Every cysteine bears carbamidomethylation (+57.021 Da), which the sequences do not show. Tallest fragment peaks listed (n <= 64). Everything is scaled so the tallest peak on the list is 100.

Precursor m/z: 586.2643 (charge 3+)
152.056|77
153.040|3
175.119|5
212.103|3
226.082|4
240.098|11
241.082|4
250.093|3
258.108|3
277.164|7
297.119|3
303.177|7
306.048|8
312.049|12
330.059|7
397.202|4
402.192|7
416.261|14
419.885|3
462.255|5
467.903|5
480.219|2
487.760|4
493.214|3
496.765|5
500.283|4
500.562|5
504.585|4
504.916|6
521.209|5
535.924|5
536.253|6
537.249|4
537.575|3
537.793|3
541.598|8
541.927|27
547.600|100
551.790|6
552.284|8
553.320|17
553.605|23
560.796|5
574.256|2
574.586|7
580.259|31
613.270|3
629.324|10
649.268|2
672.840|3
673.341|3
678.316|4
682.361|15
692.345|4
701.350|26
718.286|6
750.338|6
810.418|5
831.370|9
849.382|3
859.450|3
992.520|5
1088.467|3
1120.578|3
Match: EQGSHQS[Phospho]LQEHLQR
Conf.: 0.99
Modifications: phosphorylation on S7
Chemical formula: C68H110N25O28P
Calculated monoisotopic mass: 1755.7690 Da
Bonds covered: 9 of 13
Neutral mass: 1755.771 Da
Order taken from the database: E1-Q2, G3-S4, H5-S7
Peak identities:
175.12 → y1
240.10 → b2-H2O
241.08 → b2-NH3
258.11 → b2
277.16 → y4 2+
297.12 → b3-H2O
303.18 → y2
397.20 → y6-NH3 2+
416.26 → y3
462.26 → y7 2+
496.77 → y8-H3PO4 2+
500.56 → y12 3+
521.21 → b5-H2O
553.32 → y4
553.61 → precursor-H3PO4 3+
560.80 → y9-H3PO4 2+
580.26 → precursor-H2O 3+
629.32 → y10-H3PO4 2+
649.27 → b6-H2O
672.84 → y11-H3PO4 2+
673.34 → y11-H3PO4 2+ iso1
678.32 → y10 2+
682.36 → y5
701.35 → y12-H3PO4 2+
750.34 → y12 2+
810.42 → y6
849.38 → b8-H3PO4
992.52 → y8-H3PO4
1120.58 → y9-H3PO4

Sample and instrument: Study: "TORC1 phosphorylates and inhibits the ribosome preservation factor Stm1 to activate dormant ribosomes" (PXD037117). The study covers Saccharomyces cerevisiae and Homo sapiens. Experimental condition: extract: phosphopeptides (Fe(III)-IMAC enrichment). Run on Orbitrap Fusion Lumos.